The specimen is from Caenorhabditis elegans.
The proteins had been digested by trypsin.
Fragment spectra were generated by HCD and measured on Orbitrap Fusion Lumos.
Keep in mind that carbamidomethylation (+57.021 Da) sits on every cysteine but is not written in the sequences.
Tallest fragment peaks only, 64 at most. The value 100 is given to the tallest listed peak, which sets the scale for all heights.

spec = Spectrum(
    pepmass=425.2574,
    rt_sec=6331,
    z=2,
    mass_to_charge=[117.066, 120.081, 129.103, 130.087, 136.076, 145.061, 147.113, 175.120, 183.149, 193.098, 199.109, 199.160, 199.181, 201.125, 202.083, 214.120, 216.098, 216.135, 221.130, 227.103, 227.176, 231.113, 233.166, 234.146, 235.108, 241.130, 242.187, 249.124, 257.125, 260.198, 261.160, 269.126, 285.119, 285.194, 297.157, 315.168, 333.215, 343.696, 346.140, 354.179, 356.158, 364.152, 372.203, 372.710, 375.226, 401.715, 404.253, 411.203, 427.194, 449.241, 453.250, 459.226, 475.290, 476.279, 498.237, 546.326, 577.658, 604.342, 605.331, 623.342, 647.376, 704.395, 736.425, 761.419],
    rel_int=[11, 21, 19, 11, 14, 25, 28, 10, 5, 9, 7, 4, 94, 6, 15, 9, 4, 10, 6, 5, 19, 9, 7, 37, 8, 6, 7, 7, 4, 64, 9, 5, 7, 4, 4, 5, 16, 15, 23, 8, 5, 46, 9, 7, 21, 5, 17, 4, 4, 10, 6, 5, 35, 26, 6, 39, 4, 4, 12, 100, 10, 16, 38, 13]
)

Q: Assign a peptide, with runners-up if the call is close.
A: LLFTDLK
Assignment confidence: 0.98
Close rivals: -

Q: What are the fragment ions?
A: 147.113 y1+, 260.198 y2+, 375.226 y3+, 476.279 y4+, 623.342 y5+, 736.425 y6+, 227.176 b2+, 475.290 b4+, 129.103 y1-H2O+, 130.087 y1-NH3+, 242.187 y2-H2O+, 605.331 y5-H2O+, 199.181 a2+, 221.130 int(FT-CO), 231.113 int(FT-H2O), 233.166 int(LF-CO), 249.124 int(FT), 261.160 int(LF), 346.140 int(FTD-H2O), 364.152 int(FTD), 120.081 imm F